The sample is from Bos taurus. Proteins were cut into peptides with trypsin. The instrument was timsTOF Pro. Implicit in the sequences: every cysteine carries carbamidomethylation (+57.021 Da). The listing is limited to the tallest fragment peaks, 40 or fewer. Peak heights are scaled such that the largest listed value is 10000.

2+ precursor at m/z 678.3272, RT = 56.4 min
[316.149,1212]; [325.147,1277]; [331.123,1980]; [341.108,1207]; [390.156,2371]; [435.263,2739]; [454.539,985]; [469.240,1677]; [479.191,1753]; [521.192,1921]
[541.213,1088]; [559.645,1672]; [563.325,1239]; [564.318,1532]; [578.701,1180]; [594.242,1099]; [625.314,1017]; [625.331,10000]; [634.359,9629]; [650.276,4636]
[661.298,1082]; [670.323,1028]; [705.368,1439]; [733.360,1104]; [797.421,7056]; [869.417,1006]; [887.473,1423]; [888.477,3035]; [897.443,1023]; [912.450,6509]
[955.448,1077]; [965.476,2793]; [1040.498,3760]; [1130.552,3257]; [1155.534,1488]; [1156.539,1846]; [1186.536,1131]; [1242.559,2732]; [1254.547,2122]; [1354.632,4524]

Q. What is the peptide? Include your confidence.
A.
- LSDQDYAQFIR - very high, 99%

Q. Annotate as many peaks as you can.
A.
mz,ion
435.263,y3
563.325,y4
634.359,y5
797.421,y6
912.450,y7
1040.498,y8
1155.534,y9
1242.559,y10
316.149,b3
541.213,b5-18
331.123,internal SDQ
1156.539,y9 M+1

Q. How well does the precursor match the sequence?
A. Error in ppm: -8.8 (calculated m/z 678.3331).